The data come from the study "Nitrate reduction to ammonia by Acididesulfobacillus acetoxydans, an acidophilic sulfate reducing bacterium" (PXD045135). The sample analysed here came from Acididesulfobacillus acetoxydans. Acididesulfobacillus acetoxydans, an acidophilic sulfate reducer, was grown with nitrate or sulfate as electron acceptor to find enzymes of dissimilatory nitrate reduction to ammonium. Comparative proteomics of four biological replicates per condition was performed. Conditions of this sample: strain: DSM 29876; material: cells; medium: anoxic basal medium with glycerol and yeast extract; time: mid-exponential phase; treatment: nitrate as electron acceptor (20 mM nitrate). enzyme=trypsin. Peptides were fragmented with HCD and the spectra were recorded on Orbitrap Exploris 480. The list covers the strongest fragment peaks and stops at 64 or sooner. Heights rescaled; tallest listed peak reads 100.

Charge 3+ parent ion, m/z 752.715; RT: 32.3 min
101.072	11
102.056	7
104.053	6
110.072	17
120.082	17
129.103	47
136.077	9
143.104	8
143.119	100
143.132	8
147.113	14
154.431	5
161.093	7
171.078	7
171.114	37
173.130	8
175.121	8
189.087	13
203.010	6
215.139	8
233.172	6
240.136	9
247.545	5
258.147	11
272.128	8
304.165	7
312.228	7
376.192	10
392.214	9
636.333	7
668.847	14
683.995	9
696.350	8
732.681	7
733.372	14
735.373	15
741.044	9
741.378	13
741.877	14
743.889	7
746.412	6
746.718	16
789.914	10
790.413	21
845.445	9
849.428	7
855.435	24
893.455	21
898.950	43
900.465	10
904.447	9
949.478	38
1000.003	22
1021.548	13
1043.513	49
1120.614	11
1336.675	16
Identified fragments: 101.072 [imm(Q)], 102.056 [imm(E)], 104.053 [imm(M)], 129.103 [y1-H2O], 143.119 [a2], 147.113 [y1], 161.093 [internal ST-CO], 171.078 [internal ST-H2O], 171.114 [b2], 189.087 [internal ST], 240.136 [b3-H2O], 258.147 [b3], 392.214 [y4], 636.333 [y6], 668.847 [y12 2+], 733.372 [y13 2+], 746.718 [precursor-H2O 3+], 789.914 [y14 2+], 855.435 [y15 2+], 893.455 [y8], 898.950 [y16 2+], 949.478 [y17 2+], 1000.003 [y18 2+], 1021.548 [y9], 1043.513 [y19 2+], 1120.614 [y10], 1336.675 [y12]
What it could be:
  GLSTTSMLESEVKQEMLSSAK (prob. 99%)
Mods: none
Chemical formula: C93H162N24O36S2
Explained intensity: 67%
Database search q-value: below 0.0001
From protein: Lactose phosphotransferase system repressor (DEACI_2593, A0A8S0WGI8)
Species: Acididesulfobacillus acetoxydans
Measured neutral mass: 2255.123 Da